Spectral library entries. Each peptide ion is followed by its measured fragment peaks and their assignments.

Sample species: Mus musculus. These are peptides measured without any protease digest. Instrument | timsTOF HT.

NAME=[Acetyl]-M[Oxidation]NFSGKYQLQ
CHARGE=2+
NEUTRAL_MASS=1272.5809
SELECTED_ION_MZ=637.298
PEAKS
[264.087, 128] [264.733, 150] [304.095, 212](b2) [348.915, 110] [374.196, 136] [421.226, 133] [423.175, 142](a3) [435.188, 140] [451.159, 205] [451.167, 293](b3)
[453.294, 132] [467.212, 151] [474.198, 132](b4-64) [492.200, 145] [502.288, 103] [523.759, 205] [526.760, 210] [527.326, 112] [534.260, 106](y4-17) [546.265, 155]
[555.286, 148] [564.289, 156] [573.321, 192] [577.573, 209] [585.459, 189] [596.789, 138] [605.294, 132](precursor-64(2+)) [606.595, 117] [608.267, 116] [611.220, 182]
[625.865, 197] [627.892, 138] [628.288, 349](precursor-18(2+)) [641.889, 230] [648.787, 164] [677.360, 724] [678.376, 122] [680.324, 130] [683.658, 140] [693.333, 120]
[693.341, 106] [696.863, 121] [707.425, 256] [723.321, 184](b6) [726.077, 137] [736.397, 677](y6) [736.426, 149] [739.399, 132] [768.799, 134] [797.404, 109]
[806.398, 142](y7-17) [808.394, 124] [809.363, 136] [823.433, 999](y7) [825.372, 200] [825.385, 230] [886.375, 201](b7) [930.494, 112] [938.473, 195] [951.441, 139]
[970.491, 108](y8) [1083.567, 183] [1084.528, 253](y9) [1085.551, 138]
Confidence in the match: very strong

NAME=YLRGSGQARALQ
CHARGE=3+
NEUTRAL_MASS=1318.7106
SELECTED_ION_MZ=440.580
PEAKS
[261.161, 117] [270.865, 142] [341.462, 210] [352.129, 118] [354.859, 135] [360.900, 122] [367.541, 190] [383.228, 126] [385.808, 239] [385.817, 190]
[386.248, 197] [386.815, 457] [398.562, 152] [414.238, 199] [414.716, 125] [422.649, 145] [447.926, 162] [449.252, 136] [450.236, 125] [487.258, 239]
[487.301, 357](y4) [495.267, 877](b9(2+)) [495.776, 302] [496.797, 181] [499.766, 258] [505.262, 124] [505.976, 114] [508.274, 221] [513.776, 123](y10-17(2+)) [516.784, 130]
[516.794, 266] [517.291, 301] [522.276, 126](b10-17(2+)) [522.296, 122](y10(2+)) [530.789, 280](b10(2+)) [531.279, 200] [531.290, 443] [531.304, 123] [547.808, 113] [556.834, 144]
[558.336, 999](y5) [560.353, 146] [561.798, 113] [564.820, 189] [565.328, 246] [570.316, 788](y11-17(2+)) [570.827, 179] [573.331, 715] [573.840, 364] [578.834, 434](y11(2+))
[583.826, 171] [587.330, 881](b11(2+)) [629.841, 199] [629.850, 119] [634.326, 357](b6) [634.340, 371] [637.853, 174] [638.352, 236] [648.365, 150] [651.851, 282]
[652.361, 201] [669.362, 192](y6-17) [690.690, 128] [955.457, 114]
Confidence in the match: very strong

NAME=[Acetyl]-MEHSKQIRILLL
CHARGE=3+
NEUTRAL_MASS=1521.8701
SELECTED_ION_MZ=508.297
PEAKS
[339.100, 19] [360.561, 22] [365.874, 26] [380.547, 41] [383.539, 22] [392.103, 19] [397.582, 33] [406.780, 22] [411.576, 18] [417.575, 82]
[418.241, 58] [426.905, 25] [440.159, 23](b3) [440.244, 28] [451.620, 21] [455.271, 120] [464.586, 19] [464.939, 21] [465.611, 21] [489.310, 23]
[494.629, 30] [495.275, 18] [496.766, 20] [518.261, 22](b8-17(2+)) [526.772, 78](b8(2+)) [527.268, 120] [545.346, 34] [545.858, 19] [553.851, 28] [569.316, 108]
[582.822, 31] [583.312, 203](b9(2+)) [584.805, 23] [592.317, 44] [595.871, 21] [601.362, 23] [609.861, 24] [609.873, 47] [610.889, 31] [610.901, 35](y10(2+))
[617.347, 24] [618.363, 22] [624.425, 22] [625.855, 186] [625.875, 19] [630.847, 25](b10-18(2+)) [632.492, 18] [639.360, 22] [639.855, 999](b10(2+)) [673.407, 22]
[675.409, 22] [675.423, 41](y11(2+)) [675.919, 52](y11(2+) iso1) [682.397, 21] [682.891, 28] [682.903, 39] [687.888, 25](b11-17(2+)) [688.392, 29](b11-17(2+) iso1) [696.396, 717](b11(2+)) [697.413, 18]
[740.526, 27] [740.539, 23](y6) [839.541, 28] [952.630, 26]
Confidence in the match: very strong